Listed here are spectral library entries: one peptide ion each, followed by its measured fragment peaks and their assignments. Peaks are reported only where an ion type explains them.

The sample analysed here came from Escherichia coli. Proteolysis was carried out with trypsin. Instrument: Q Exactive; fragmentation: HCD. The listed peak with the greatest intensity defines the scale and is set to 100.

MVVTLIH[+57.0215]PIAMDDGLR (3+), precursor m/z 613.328
[173.128,3.0][int VT-CO] [175.119,16.3][y1] [183.113,6.3][int VT-H2O] [187.144,3.9][int TL-CO] [201.122,7.4][int VT] [203.121,100.0][a2] [215.138,5.1][int TL] [231.116,28.6][b2] [280.176,4.9][int IH[+57.0215]-CO] [282.181,5.6][int PIA]
[292.140,6.4][int H[+57.0215]P] [296.196,22.2][int VTL-H2O] [300.190,2.8][int VVT] [308.171,14.4][int IH[+57.0215]] [314.207,3.6][int VTL] [345.224,46.3][y3] [421.255,3.8][int LIH[+57.0215]] [460.251,17.7][y4] [522.305,6.5][b9-H2O²⁺] [575.275,2.4][y5]
[582.283,11.9][y10-H2O²⁺] [591.290,14.4][y10²⁺] [704.376,4.2][y12²⁺] [754.898,11.1][y13²⁺] [777.353,6.6][y7] [804.432,12.7][y14²⁺] [890.433,5.1][y8] [987.490,93.2][y9] [1163.568,2.7][y10-H2O] [1181.569,15.9][y10]
[1294.653,2.7][y11]
Confidence: probable